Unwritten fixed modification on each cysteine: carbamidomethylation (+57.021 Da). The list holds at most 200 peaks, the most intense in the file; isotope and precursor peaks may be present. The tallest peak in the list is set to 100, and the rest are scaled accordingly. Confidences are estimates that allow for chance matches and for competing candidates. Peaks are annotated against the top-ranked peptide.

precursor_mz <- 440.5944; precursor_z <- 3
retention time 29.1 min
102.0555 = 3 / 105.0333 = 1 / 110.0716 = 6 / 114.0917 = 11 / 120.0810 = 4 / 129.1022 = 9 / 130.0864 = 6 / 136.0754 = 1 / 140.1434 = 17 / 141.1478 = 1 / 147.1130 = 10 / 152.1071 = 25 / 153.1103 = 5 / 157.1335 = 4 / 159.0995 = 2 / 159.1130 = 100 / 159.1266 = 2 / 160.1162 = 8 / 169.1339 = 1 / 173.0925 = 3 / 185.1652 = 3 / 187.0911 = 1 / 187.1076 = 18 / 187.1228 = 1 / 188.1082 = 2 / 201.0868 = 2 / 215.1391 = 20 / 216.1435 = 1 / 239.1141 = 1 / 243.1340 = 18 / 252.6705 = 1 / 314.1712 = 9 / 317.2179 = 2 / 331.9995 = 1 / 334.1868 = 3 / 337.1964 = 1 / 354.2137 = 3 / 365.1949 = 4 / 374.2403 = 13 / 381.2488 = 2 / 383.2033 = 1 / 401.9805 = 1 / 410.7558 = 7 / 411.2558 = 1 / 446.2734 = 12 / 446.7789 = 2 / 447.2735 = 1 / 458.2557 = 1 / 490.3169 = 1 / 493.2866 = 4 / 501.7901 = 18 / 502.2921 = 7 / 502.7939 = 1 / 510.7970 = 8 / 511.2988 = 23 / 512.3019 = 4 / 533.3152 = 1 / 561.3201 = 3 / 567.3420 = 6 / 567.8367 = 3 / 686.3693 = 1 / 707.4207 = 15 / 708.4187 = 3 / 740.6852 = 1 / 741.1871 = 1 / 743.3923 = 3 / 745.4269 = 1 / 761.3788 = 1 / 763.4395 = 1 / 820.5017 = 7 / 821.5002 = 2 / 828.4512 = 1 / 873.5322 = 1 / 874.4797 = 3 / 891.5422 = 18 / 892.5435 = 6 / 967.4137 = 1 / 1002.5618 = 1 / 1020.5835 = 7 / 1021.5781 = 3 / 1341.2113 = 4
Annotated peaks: y3(2+) = 159.1130, y5 = 511.2988, IE-CO internal = 215.1391, y8 = 891.5422, y9-H2O(2+) = 501.7901, b2 = 187.1076, IE internal = 243.1340, y6 = 707.4207, y4 = 374.2403, y8(2+) = 446.2734, y1 = 147.1130, IEA internal = 314.1712, y1-H2O = 129.1022, y9(2+) = 510.7970, y7 = 820.5017, y9-H2O(2+) iso1 = 502.2921, y7(2+) = 410.7558, y9 = 1020.5835, immonium H = 110.0716, y10(2+) = 567.3420, y8 iso1 = 892.5435, y1-NH3 = 130.0864, y5 iso1 = 512.3019, HGGL internal = 365.1949, y6 iso1 = 708.4187, EA-CO internal = 173.0925, immonium E = 102.0555, y9 iso1 = 1021.5781, y6(2+) = 354.2137, K(cr)H internal = 334.1868, y8(2+) iso1 = 446.7789, y7 iso1 = 821.5002, ALK(cr) internal = 381.2488, EA internal = 201.0868, y3 = 317.2179, LK(cr)H internal = 447.2735, y7(2+) iso1 = 411.2558, IE-CO internal iso1 = 216.1435, y9-H2O(2+) iso2 = 502.7939
Proposed peptide: SVIEALK(cr)HGGLK
Posterior probability: 0.99
Modified residues: crotonylation on K7
Formula: C60H102N16O17
Precursor mass error: +0.4 ppm
Matched intensity: 75%
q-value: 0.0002
Observed mass: 1318.761 Da

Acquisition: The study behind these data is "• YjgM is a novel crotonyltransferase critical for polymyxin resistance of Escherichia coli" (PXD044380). The biological source of the sample is Escherichia coli. Experimental condition: material: whole-cell protein; genotype: wild type; extract: crotonyl-lysine peptide enrichment. Protease used: trypsin. Spectra from Q Exactive, fragmentation method HCD.